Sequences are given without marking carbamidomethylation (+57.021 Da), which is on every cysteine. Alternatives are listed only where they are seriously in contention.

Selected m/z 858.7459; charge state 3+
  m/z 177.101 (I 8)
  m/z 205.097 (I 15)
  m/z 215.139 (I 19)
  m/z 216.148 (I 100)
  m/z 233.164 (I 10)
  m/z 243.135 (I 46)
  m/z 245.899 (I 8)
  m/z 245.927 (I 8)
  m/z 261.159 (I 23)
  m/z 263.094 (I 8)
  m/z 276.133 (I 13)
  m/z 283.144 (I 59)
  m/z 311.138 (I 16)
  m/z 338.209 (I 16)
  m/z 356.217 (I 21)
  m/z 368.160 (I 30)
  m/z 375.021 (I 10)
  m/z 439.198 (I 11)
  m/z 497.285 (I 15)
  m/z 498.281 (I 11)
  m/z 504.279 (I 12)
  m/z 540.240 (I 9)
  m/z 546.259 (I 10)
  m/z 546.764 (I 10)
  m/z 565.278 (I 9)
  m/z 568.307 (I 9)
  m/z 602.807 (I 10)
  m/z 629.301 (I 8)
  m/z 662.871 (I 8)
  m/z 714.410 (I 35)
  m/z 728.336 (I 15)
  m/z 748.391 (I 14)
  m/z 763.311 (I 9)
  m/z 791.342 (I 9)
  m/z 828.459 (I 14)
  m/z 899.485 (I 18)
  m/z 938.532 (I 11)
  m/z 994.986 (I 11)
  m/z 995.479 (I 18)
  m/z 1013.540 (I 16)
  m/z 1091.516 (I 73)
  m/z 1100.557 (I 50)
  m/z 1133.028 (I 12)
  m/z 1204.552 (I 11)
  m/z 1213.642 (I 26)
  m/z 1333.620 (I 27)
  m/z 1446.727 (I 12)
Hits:
#1 YFGAFGEIENIELPMDTKTNER, fairly confident
PTMs: none
Monoisotopic mass: 2573.2108 Da
Precursor error: +2.0 ppm
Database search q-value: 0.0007
Protein: Heterogeneous nuclear ribonucleoprotein D-like (HNRNPDL, O14979)
Residues: 252-273
Measured neutral mass: 2573.216 Da
Termini: one end was not made by the enzyme
Assigned peaks: 276.13 internal FGA; 283.14 a2; 311.14 b2; 338.21 internal IEL-H2O; 356.22 internal IEL; 368.16 b3; 439.20 b4; 546.26 y9²⁺; 546.76 y9²⁺ M+1; 602.81 y10²⁺; 748.39 y6; 994.99 y17²⁺; 995.48 y17²⁺ M+1; 1091.52 y9; 1333.62 y11; 1446.73 y12

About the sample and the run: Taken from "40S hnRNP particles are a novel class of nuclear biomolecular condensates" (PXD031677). organism=Homo sapiens. Digestion of the proteins employed trypsin.